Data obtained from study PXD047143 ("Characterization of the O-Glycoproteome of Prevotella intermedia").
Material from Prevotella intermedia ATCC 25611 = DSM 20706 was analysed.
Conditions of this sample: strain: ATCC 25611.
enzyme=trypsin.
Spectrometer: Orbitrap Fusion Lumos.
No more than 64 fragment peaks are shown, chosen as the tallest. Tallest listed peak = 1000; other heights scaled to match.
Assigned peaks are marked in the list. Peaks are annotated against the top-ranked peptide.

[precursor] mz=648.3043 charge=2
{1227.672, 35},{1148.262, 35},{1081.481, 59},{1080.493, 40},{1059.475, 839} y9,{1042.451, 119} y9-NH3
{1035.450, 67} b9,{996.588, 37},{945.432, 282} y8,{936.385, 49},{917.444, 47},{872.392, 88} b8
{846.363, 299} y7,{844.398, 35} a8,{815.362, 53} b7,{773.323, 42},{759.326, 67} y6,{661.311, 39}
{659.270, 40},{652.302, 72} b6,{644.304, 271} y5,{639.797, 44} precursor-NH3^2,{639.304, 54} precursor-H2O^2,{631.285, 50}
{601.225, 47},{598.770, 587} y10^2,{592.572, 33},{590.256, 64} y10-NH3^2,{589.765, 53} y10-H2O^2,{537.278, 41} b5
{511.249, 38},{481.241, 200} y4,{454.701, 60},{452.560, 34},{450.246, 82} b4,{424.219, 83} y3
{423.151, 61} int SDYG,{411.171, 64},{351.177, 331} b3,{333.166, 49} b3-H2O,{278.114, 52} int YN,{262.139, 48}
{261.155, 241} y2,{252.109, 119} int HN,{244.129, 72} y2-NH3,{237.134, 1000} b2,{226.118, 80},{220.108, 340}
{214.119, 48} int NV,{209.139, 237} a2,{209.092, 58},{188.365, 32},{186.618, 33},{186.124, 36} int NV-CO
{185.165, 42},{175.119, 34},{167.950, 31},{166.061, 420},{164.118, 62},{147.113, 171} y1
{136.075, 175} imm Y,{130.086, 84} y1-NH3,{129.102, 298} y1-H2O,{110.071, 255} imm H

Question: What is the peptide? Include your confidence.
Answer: VHNVSDYGYNK
Posterior probability: 0.99

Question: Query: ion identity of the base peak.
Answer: The peak at m/z 237.134 is assigned to b2, which represents the first 2 residues (VH), charge 1+.

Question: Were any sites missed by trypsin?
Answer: The peptide contains none.